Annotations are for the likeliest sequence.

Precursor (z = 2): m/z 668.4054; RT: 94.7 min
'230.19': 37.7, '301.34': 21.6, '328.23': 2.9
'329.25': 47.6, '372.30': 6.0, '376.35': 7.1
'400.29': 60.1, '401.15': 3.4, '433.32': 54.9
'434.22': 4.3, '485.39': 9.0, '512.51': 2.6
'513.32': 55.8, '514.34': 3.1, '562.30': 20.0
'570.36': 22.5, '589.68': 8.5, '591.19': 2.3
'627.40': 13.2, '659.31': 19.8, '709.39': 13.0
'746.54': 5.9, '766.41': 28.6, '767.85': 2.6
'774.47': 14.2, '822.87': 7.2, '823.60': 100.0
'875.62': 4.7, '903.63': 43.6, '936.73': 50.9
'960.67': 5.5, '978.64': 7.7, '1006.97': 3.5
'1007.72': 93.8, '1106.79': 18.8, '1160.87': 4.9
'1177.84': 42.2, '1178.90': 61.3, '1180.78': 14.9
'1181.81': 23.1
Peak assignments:
a1: 301.34
b1: 329.25
a2: 372.30
y1: 376.35
b2: 400.29
b2 M+1: 401.15
y2: 433.32
y2 M+1: 434.22
a3: 485.39
b3: 513.32
b3 M+1: 514.34
y3: 562.30
b4: 570.36
b5: 627.40
precursor-18(2+): 659.31
y4: 709.39
a6: 746.54
y5: 766.41
b6: 774.47
y6: 823.60
a7: 875.62
b7: 903.63
y7: 936.73
b8: 960.67
y8: 1007.72
ID: [TMT6plex]-VALGGFEGK[TMT6plex] [99%]
Chemical formula: C56[13C]8H104N12[15N]2O16 | Calculated monoisotopic mass: 1334.7964 Da | Mass error: -0.1 ppm | Backbone bonds with an ion: 8 of 8 | Protein match: Niemann-Pick type protein 1B (PAPYR_1949, A0ABQ8UVJ2) | Stretches of unproven order: none

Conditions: Species: Paratrimastix pyriformis. Experimental condition: material: cells; tmt channels: differential centrifugation subcellular fractions (LOPIT). The digest was prepared with trypsin. Precursors were fragmented using CID; instrument: Orbitrap Fusion. Low-resolution MS/MS; allow 0.5 m/z on fragment masses.